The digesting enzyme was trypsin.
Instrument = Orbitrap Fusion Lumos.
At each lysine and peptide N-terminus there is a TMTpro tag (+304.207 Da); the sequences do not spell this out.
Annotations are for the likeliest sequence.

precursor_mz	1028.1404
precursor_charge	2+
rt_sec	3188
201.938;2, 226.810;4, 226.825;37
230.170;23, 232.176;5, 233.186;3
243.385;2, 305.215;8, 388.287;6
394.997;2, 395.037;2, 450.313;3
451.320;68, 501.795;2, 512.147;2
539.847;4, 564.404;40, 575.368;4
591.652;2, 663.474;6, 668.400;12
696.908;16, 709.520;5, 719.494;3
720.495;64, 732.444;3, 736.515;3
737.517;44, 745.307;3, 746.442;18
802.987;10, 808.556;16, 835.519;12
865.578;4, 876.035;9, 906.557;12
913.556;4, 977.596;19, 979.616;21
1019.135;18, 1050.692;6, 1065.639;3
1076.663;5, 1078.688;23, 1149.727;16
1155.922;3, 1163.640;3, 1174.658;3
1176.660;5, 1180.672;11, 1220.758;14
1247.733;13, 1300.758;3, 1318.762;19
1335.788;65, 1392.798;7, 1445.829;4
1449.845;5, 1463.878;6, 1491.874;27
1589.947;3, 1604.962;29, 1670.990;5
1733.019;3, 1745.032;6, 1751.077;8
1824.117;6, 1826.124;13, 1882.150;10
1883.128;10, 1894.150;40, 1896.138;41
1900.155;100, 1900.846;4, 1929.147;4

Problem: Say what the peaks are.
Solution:
y1	451.320
y2	564.404
y3	663.474
y4	720.495
y5	835.519
y6	906.557
y7	977.596
y8	1076.663
y10	1247.733
y11	1318.762
b1	737.517
b2	808.556
b3	865.578
b4	979.616
b5	1078.688
b6	1149.727
b6^2+	575.368
b7	1220.758
b8	1335.788
b8^2+	668.400
b9	1392.798
b9^2+	696.908
b10	1491.874
b10^2+	746.442
b11	1604.962
b11^2+	802.987
y11-H2O	1300.758
a1	709.520
a5	1050.692
a10	1463.878
prec-H2O^2+	1019.135
cleaved tag	305.215

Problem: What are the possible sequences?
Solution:
#1 KAGNVAADGVIK	very high

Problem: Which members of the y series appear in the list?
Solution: y1, y2, y3, y4, y5, y6, y7, y8, y10 and y11.

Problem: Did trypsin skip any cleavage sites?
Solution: Cleavage was missed after K1, for a total of 1.

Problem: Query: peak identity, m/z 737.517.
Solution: At m/z 737.517: b1, corresponding to the first residue (K), charge 1+.

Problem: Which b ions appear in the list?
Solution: b1, b2, b3, b4, b5, b6, b7, b8, b9, b10 and b11.